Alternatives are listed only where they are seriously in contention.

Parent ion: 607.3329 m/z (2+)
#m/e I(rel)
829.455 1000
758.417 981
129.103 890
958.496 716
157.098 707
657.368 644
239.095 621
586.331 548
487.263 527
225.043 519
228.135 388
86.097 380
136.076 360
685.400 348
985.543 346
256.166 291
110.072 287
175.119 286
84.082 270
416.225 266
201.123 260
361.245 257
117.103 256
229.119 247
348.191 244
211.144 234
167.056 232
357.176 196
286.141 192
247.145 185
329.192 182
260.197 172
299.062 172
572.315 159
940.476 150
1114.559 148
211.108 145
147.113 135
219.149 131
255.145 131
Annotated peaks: a2 = 129.103, b2 = 157.098, y1 = 175.119, internal VE-CO = 201.123, internal VE-H2O = 211.108, internal VE = 229.119, y2-NH3 = 255.145, b3 = 256.166, internal GVE = 286.141, y3 = 329.192, internal GVEA = 357.176, y4 = 416.225, y5 = 487.263, y6 = 586.331, y7 = 657.368, y8 = 758.417, y9 = 829.455, y10 = 958.496
Best match: VGVEATAVASGPR (99%)
Chemical formula: C51H88N16O18
Matched intensity: 58%
Species: Nitrospira moscoviensis

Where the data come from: The sample was obtained from Nitrospira moscoviensis. Conditions of this sample: strain: M-1; genome: NZ_CP011801.1; material: cells; medium: NOB mineral salts medium with nitrite; setting: membrane bioreactor, steady state; extract: membrane protein fraction (DDM solubilised). Proteins were cut into peptides with trypsin. The spectra were recorded on Q Exactive.